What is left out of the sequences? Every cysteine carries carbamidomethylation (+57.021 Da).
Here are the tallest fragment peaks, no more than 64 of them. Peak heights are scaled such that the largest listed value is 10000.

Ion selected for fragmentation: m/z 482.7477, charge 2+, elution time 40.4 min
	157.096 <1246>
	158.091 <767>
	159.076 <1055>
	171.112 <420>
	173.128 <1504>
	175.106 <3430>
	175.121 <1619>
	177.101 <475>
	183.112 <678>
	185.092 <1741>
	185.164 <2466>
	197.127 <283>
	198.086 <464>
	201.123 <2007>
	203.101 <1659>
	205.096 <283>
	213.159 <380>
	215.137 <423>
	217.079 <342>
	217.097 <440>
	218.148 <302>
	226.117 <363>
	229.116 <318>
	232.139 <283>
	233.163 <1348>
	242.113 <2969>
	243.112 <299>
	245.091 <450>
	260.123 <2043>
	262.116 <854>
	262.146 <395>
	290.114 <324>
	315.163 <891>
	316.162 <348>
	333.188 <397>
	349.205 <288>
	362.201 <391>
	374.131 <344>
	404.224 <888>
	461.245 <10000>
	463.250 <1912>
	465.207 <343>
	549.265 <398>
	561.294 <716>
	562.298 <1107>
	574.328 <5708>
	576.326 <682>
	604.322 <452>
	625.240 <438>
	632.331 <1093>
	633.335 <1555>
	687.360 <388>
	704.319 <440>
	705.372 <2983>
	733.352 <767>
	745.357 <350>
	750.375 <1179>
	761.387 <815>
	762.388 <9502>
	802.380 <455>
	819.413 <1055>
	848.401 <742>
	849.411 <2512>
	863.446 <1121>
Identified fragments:
  158.091 y1-NH3
  159.076 internal TG
  171.112 internal LG
  175.106 a2
  175.121 y1
  185.092 b2-H2O
  203.101 b2
  232.139 y2
  242.113 b3-H2O
  260.123 b3
  290.114 internal TGM
  316.162 y3-NH3
  333.188 y3
  404.224 y4
  461.245 y5
  574.328 y6
  687.360 y7-H2O
  705.372 y7
  733.352 b8
  745.357 y8-NH3
  762.388 y8
  863.446 y9
Ranking:
* TTGMLGATGR [very high, 99%]
Mods: none; Monoisotopic mass: 963.4808 Da; Matched intensity: 60%; Cleavages seen: 9 of 9; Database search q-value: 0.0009

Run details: Digestion enzyme: trypsin. The instrument in this experiment was Q Exactive.